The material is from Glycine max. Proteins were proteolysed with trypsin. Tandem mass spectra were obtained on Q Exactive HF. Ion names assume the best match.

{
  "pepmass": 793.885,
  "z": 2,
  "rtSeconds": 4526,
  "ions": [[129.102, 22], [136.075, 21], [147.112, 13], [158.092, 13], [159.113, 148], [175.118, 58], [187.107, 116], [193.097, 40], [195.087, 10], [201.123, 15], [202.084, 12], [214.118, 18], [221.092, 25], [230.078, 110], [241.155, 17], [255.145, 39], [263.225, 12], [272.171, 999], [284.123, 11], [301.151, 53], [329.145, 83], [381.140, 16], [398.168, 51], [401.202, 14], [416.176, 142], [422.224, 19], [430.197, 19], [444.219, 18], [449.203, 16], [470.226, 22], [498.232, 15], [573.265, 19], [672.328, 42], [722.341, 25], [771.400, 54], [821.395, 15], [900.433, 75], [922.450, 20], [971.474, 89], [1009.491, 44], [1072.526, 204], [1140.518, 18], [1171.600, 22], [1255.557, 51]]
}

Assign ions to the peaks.
y1 at 175.118, y2 at 272.171, y4 at 444.219, y5 at 573.265, y6 at 672.328, y7 at 771.400, y8 at 900.433, y9 at 971.474, y10 at 1072.526, y11 at 1171.600, b2 at 187.107, b3 at 301.151, b4 at 416.176, y1-NH3 at 158.092, y2-NH3 at 255.145, b3-NH3 at 284.123, b4-H2O at 398.168, a2 at 159.113, internal VT at 201.123, internal ND-CO at 202.084, internal VN at 214.118, internal ND at 230.078, internal VND at 329.145, internal VTAE at 401.202

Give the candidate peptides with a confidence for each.
#1 SVNDVTAEVVEGDPR, 99%
Likely interfering peptide: GYIDMSTVNADTSSK [z=2] - y1 at 147.112, b2 at 221.092, y4 at 422.224, b4 at 449.203, y8 at 821.395, y9 at 922.450, y11 at 1140.518